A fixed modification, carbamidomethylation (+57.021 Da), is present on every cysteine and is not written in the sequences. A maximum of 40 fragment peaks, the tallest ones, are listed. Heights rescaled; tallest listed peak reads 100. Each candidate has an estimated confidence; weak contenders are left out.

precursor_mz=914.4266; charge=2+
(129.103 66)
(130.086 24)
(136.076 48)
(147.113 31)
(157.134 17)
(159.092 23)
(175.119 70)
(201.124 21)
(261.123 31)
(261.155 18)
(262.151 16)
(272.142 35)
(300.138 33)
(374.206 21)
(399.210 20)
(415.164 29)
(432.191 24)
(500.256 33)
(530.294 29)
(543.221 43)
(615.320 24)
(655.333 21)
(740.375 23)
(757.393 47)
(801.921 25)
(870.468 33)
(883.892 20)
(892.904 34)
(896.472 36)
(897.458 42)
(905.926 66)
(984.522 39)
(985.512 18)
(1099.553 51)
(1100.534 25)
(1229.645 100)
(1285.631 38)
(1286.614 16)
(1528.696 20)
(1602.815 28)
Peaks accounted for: 175.12 y1 +R | 262.15 y2 +S | 399.21 y3 +H | 500.26 y4 +T | 757.39 y7 +GSL | 870.47 y8 +L | 984.52 y9 +N | 1099.55 y10 +D | 1285.63 y11 +W | 1528.70 y13 +DQ | 300.14 b2 +[Delta:H(2)C(2)]-IC | 415.16 b3 +D | 543.22 b4 +Q | 740.38 y7-NH3 | 272.14 a2 | 201.12 internal SL | 159.09 imm. W
Call: [Delta:H(2)C(2)]-ICDQWDNLGSLTHSR
ID confidence: probable
Modified residues: an acetaldehyde adduct on the N-terminus
Calculated monoisotopic mass: 1826.8370 Da
Precursor mass error: +0.9 ppm
Matched intensity: 43%
Backbone bonds with an ion: 11 of 14
Species: Mus musculus
Measured neutral mass: 1826.839 Da
Order not fixed by the main ion series: I1-C2, G9-L11

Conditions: The biological material was derived from Mus musculus. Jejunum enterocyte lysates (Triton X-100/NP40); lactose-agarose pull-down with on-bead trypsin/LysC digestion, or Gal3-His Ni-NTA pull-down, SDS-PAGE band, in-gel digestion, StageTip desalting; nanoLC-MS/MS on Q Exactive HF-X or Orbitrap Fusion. Conditions of this sample: strain: C57BL/6; material: jejunum enterocytes. The proteins were cleaved with trypsin. Fragmentation technique: HCD.